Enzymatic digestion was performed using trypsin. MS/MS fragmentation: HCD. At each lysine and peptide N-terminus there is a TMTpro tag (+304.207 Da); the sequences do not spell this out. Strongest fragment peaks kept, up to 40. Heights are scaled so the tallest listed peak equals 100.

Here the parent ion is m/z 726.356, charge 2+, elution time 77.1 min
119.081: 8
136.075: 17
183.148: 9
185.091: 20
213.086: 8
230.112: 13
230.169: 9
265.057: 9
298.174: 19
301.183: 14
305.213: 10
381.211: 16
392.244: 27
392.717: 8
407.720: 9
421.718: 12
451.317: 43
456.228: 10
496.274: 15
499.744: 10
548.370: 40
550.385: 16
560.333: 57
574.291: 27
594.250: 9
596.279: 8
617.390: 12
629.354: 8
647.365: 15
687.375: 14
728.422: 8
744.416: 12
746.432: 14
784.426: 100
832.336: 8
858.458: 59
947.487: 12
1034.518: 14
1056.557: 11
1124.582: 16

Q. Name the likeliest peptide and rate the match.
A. SPAPSNPTLS[+79.9663]P - 0.90; else SPASPNPTLS[+79.9663]P - 0.05
The peaks leave doubt about the order of one residue pair.

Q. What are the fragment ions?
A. [(185.091, "y2-H3PO4"), (265.057, "y2-H2O"), (298.174, "y3-H3PO4"), (305.213, "cleaved tag"), (392.244, "b1"), (496.274, "y5-H3PO4"), (560.333, "b3"), (594.250, "y5"), (744.416, "b5"), (858.458, "b6"), (1056.557, "b8")]